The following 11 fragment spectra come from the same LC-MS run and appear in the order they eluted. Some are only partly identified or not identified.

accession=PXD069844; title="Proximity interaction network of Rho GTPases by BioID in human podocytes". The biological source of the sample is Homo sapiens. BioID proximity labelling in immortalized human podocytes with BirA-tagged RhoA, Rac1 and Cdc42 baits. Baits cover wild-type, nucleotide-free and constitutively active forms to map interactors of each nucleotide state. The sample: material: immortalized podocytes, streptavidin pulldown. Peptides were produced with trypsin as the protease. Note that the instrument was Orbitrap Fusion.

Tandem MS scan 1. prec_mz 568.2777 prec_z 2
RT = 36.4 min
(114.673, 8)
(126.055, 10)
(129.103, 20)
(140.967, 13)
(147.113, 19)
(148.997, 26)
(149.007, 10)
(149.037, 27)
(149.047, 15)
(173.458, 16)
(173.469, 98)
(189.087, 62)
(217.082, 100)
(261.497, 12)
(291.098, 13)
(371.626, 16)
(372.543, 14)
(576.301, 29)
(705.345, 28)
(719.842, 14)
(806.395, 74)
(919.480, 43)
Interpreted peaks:
147.113  y1
576.301  y5
705.345  y6
806.395  y7
919.480  y8
217.082  b2
129.103  y1-H2O
189.087  a2
ID: SELTETQAEK [99%]
Calculated monoisotopic mass: 1134.5404 Da | Bond coverage: 5 of 9 | Taxon: Homo sapiens

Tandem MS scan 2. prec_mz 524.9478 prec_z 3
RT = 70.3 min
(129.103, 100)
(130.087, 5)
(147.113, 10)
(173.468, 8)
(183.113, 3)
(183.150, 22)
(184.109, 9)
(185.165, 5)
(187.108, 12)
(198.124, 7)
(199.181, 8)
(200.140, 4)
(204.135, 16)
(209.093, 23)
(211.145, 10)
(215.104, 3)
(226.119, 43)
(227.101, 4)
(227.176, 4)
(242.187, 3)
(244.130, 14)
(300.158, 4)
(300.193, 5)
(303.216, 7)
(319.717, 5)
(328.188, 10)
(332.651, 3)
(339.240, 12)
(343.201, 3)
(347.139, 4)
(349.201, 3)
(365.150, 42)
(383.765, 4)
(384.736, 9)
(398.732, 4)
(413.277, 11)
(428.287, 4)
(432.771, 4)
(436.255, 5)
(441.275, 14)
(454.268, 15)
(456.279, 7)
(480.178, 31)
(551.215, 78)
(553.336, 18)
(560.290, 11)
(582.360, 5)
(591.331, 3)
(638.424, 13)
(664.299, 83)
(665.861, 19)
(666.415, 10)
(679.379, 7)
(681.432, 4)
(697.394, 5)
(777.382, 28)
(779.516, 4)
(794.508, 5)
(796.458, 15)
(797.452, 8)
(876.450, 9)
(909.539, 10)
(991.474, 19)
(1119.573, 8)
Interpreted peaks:
147.113  y1
204.135  y2
365.150  y3
480.178  y4
551.215  y5
664.299  y6
332.651  y6 2+
777.382  y7
876.450  y8
991.474  y9
1119.573  y10
560.290  y10 2+
244.130  b2
454.268  b4
582.360  b5
697.394  b6
349.201  b6 2+
796.458  b7
398.732  b7 2+
909.539  b8
129.103  y1-H2O
130.087  y1-NH3
187.108  y2-NH3
347.139  y3-H2O
226.119  b2-H2O
227.101  b2-NH3
436.255  b4-H2O
679.379  b6-H2O
183.150  internal PL-CO
199.181  internal II-CO
211.145  internal PL
215.104  internal DV
227.176  internal II
242.187  internal LK
300.158  internal IAD
328.188  internal DVI
339.240  internal KPL
343.201  internal KDV
441.275  internal DVII
553.336  internal PLKDV
ID: DKPLKDVIIADC[+58.0055]GK [99%]
Calculated monoisotopic mass: 1571.8229 Da | Bond coverage: 11 of 13 | Taxon: Homo sapiens

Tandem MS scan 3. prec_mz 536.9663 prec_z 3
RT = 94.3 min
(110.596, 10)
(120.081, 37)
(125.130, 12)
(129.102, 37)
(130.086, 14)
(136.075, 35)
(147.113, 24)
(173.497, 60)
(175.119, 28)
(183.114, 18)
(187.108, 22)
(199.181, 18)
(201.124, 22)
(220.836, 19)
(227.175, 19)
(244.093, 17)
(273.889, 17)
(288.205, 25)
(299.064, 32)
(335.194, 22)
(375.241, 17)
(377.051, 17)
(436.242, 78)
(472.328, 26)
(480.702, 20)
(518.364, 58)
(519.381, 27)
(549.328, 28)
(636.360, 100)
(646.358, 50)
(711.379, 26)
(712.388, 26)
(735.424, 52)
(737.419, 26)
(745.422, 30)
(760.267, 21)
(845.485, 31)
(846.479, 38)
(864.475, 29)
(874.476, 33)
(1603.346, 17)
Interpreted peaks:
147.113  y1
335.194  y3
436.242  y4
549.328  y5
636.360  y6
735.424  y7
864.475  y8
375.241  b3
646.358  b6
745.422  b7
874.476  b8
129.102  y1-H2O
130.086  y1-NH3
846.479  a8
183.114  internal SI-H2O
187.108  internal VS
201.124  internal SI
120.081  immonium F
ID: KFVVDGVEVSITTSK [99%]
Calculated monoisotopic mass: 1607.8770 Da | Bond coverage: 9 of 14 | Taxon: Homo sapiens

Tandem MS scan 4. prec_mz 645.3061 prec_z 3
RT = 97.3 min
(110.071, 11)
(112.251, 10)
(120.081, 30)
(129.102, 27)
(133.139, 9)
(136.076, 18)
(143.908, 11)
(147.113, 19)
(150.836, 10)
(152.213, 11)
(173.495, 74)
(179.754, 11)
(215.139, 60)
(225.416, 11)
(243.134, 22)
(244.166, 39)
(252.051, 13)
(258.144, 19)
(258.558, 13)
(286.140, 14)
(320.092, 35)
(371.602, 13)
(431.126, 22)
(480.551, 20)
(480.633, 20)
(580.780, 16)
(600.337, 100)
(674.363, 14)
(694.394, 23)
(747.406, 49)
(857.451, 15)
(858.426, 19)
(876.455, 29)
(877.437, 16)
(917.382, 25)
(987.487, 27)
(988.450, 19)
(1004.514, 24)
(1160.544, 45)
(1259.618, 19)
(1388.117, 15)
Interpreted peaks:
147.113  y1
244.166  y2
694.394  y6
857.451  y7
1160.544  y10
580.780  y10 2+
1259.618  y11
243.134  b2
129.102  y1-H2O
917.382  b8-H2O
215.139  a2
320.092  internal GDM[+15.9949]
110.071  immonium H
136.076  immonium Y
ID: IEGDM[+15.9949]IVC[+58.0055]AAYAHELPK [90%]
Calculated monoisotopic mass: 1932.8961 Da | Bond coverage: 7 of 16 | Taxon: Homo sapiens

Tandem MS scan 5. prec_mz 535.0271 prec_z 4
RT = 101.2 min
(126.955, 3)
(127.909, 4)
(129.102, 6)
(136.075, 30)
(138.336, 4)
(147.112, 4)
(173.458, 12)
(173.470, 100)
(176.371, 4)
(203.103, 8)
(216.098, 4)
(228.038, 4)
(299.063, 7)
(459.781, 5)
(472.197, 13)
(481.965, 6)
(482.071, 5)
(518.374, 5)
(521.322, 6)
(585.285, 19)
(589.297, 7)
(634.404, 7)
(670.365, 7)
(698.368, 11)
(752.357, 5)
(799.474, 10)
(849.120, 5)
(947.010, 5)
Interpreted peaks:
521.322  y4
634.404  y5
459.781  y8 2+
472.197  b4
585.285  b5
698.368  b6
752.357  b13 2+
136.075  immonium Y
ID: RGPC[+58.0055]IIYNEDNGIIKAFR [90%]
Calculated monoisotopic mass: 2136.0786 Da | Bond coverage: 6 of 17 | Taxon: Homo sapiens

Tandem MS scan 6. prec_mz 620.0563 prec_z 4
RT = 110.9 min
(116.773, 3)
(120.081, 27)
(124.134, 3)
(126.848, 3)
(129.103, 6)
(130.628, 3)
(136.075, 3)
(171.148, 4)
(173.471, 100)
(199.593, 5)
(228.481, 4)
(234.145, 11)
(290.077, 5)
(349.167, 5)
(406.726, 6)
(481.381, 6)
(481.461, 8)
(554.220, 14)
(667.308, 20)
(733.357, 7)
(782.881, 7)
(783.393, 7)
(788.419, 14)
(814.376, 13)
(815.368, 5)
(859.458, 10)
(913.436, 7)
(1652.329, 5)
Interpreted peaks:
234.145  y2
349.167  y3
788.419  y7
859.458  y8
733.357  y13 2+
782.881  y14 2+
554.220  b5
667.308  b6
814.376  b7
913.436  b8
129.103  y1-H2O
120.081  immonium F
ID: HESAEIFVVC[+58.0055]QGFLAPDKVDSK [90%]
Calculated monoisotopic mass: 2476.1944 Da | Bond coverage: 9 of 21 | Taxon: Homo sapiens

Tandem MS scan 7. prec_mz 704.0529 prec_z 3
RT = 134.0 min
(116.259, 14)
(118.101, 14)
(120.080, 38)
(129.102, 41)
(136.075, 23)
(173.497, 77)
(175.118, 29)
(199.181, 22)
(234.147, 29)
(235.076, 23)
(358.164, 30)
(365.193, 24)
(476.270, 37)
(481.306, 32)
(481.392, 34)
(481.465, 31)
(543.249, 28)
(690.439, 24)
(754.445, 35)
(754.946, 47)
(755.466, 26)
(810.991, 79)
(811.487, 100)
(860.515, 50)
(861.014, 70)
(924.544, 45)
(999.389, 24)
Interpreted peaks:
175.118  y1
754.445  y13 2+
810.991  y14 2+
860.515  y15 2+
924.544  y16 2+
235.076  a2
754.946  y13 2+ 13C
811.487  y14 2+ 13C
861.014  y15 2+ 13C
ID: TC[+58.0055]QVLEALNVLVNRPNIR [90%]
Calculated monoisotopic mass: 2109.1365 Da | Bond coverage: 5 of 17 | Taxon: Homo sapiens

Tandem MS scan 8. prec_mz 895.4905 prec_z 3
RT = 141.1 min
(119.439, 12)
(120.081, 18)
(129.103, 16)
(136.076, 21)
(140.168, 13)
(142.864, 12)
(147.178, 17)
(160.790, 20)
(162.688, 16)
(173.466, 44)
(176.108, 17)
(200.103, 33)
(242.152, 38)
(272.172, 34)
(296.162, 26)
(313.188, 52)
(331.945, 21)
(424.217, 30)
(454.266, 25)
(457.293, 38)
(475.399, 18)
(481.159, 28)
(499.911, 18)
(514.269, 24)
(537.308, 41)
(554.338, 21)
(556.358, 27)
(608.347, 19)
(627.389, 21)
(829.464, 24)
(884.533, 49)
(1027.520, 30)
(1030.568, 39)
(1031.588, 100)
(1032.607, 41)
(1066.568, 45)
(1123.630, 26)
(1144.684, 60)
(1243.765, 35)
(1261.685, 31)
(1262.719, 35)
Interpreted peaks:
272.172  y2
457.293  y4
556.358  y5
627.389  y6
884.533  y9
1031.588  y10
1144.684  y11
1243.765  y12
829.464  y18 2+
1030.568  y22 2+
200.103  b2
313.188  b3
554.338  b5
1027.520  b10
296.162  b3-NH3
424.217  b4-NH3
537.308  b5-NH3
608.347  b6-NH3
242.152  internal LQ
120.081  immonium F
ID: QALQLAAC[+58.0055]GLAGGSAAVLFSAVAVGKPR [90%]
Calculated monoisotopic mass: 2683.4480 Da | Bond coverage: 13 of 27 | Taxon: Homo sapiens

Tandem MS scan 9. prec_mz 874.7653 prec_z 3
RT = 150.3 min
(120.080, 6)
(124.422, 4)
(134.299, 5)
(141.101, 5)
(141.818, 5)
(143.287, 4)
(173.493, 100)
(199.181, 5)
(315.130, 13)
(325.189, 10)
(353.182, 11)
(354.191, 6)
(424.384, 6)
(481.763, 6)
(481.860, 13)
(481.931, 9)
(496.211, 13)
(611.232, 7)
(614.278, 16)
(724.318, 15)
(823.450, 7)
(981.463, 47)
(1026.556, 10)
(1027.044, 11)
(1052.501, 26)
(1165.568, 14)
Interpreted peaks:
496.211  y4
611.232  y5
724.318  y6
981.463  y9
1052.501  y10
1165.568  y11
315.130  b3
ID: AQDIEAGDGTTSVVIIAGSLLDSC[+58.0055]TK [90%]
Calculated monoisotopic mass: 2621.2742 Da | Bond coverage: 7 of 25 | Taxon: Homo sapiens

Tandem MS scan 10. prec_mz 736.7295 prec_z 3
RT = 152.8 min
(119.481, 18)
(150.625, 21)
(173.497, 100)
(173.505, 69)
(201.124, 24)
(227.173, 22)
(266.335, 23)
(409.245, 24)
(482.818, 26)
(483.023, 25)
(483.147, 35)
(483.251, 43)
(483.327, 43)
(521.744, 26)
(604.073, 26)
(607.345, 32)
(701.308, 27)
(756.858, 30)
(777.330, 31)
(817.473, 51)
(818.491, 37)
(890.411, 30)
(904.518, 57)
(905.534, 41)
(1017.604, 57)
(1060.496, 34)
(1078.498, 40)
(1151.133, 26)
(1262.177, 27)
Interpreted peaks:
607.345  y5
817.473  y7
409.245  y7 2+
904.518  y8
1017.604  y9
777.330  b6
890.411  b7
1078.498  b9
1060.496  b9-H2O
ID: RPFSQC[+58.0055]LSTIISPLFAELK [90%]
Calculated monoisotopic mass: 2207.1660 Da | Bond coverage: 7 of 18 | Taxon: Homo sapiens

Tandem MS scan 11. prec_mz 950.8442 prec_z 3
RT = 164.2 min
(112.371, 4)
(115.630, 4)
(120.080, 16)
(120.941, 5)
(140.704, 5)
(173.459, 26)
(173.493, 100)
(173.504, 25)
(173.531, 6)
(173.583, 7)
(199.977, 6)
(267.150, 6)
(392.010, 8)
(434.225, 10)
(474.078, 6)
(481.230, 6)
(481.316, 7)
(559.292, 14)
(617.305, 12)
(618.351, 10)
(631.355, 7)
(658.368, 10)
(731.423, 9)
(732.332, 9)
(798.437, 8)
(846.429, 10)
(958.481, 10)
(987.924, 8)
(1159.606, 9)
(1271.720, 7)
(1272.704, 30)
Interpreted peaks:
434.225  y4
618.351  y6
731.423  y7
1272.704  y12
559.292  b5
658.368  b6
173.583  y3-NH3 2+
120.080  immonium F
ID: AIM[+15.9949]NLVTGVTSLTFNPTTEILAIASEK [60%]